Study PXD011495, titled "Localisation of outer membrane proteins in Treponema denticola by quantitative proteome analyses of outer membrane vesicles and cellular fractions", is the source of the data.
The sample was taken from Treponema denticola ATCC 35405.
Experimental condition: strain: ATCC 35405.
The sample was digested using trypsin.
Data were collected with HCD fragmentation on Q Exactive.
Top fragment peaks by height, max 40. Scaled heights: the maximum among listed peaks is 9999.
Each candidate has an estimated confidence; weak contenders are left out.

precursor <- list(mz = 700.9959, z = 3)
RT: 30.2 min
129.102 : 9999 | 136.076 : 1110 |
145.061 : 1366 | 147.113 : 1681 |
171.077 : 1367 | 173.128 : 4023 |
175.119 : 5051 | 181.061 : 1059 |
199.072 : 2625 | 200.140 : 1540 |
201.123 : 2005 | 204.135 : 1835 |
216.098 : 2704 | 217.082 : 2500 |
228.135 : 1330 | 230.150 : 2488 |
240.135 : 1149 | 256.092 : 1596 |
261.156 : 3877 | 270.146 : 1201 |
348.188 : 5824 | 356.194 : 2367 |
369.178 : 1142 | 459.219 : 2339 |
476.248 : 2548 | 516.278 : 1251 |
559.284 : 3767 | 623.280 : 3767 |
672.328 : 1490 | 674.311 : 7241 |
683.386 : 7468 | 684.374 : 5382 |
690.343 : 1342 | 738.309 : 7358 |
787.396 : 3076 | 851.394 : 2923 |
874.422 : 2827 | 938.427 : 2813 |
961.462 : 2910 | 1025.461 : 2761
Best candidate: TKNTASSLGSESSLDM[Oxidation]QSGGK (0.99)
Modifications: oxidation on M16
Theoretical neutral mass: 2099.9641 Da
Precursor error: +0.8 ppm
Share of listed intensity explained: 61%
Bond coverage: 13 of 20
Observed mass: 2099.966 Da
Interpreted peaks:
129.102 : 9999 (y1-H2O) | 136.076 : 1110 (n/a) |
145.061 : 1366 (n/a) | 147.113 : 1681 (y1) |
171.077 : 1367 (n/a) | 173.128 : 4023 (n/a) |
175.119 : 5051 (n/a) | 181.061 : 1059 (n/a) |
199.072 : 2625 (n/a) | 200.140 : 1540 (n/a) |
201.123 : 2005 (n/a) | 204.135 : 1835 (y2) |
216.098 : 2704 (n/a) | 217.082 : 2500 (n/a) |
228.135 : 1330 (n/a) | 230.150 : 2488 (b2) |
240.135 : 1149 (n/a) | 256.092 : 1596 (n/a) |
261.156 : 3877 (y3) | 270.146 : 1201 (n/a) |
348.188 : 5824 (y4) | 356.194 : 2367 (n/a) |
369.178 : 1142 (n/a) | 459.219 : 2339 (y5-NH3) |
476.248 : 2548 (y5) | 516.278 : 1251 (b5) |
559.284 : 3767 (y6-CH4SO) | 623.280 : 3767 (y6) |
672.328 : 1490 (b7-H2O) | 674.311 : 7241 (y7-CH4SO) |
683.386 : 7468 (n/a) | 684.374 : 5382 (n/a) |
690.343 : 1342 (b7) | 738.309 : 7358 (y7) |
787.396 : 3076 (y8-CH4SO) | 851.394 : 2923 (y8) |
874.422 : 2827 (y9-CH4SO) | 938.427 : 2813 (y9) |
961.462 : 2910 (y10-CH4SO) | 1025.461 : 2761 (y10)